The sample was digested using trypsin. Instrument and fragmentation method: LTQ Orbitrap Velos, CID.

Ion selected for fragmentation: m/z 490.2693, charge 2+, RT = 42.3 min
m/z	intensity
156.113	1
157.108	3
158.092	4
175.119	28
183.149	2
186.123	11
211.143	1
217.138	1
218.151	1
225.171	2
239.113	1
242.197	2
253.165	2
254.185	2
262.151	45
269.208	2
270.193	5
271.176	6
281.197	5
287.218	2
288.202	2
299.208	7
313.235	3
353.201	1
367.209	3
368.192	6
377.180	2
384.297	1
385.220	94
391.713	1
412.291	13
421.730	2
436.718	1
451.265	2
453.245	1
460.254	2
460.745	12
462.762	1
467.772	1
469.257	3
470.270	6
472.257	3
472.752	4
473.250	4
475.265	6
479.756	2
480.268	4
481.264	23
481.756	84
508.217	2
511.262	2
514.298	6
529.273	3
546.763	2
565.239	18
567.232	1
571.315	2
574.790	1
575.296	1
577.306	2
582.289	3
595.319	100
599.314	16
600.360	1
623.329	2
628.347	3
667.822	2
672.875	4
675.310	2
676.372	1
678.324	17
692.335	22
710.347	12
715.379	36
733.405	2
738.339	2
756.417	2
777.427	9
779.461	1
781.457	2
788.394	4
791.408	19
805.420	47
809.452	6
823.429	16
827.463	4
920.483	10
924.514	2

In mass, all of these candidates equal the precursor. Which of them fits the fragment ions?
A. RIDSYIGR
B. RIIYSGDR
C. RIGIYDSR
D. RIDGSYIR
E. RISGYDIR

Choice D (RIDGSYIR). A count of matched b and y ions gives 8 for A, 5 for B, 7 for C, 11 for D and 8 for E.

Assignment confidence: very high
Ion assignments: 595.319 (y5), 385.220 (b3), 481.756 (precursor-NH3++), 805.420 (b7), 175.119 (y1), 481.264 (precursor-H2O++), 692.335 (b6), 823.429 (y7), 710.347 (y6), 777.427 (a7), 271.176 (y2-NH3), 368.192 (b3-NH3), 270.193 (b2), 788.394 (b7-NH3), 158.092 (y1-NH3), 157.108 (y1-H2O), 529.273 (b5), 367.209 (b3-H2O), 288.202 (y2), 675.310 (b6-NH3), 577.306 (y5-H2O), 511.262 (b5-H2O), 451.265 (y3), 242.197 (a2), 253.165 (b2-NH3)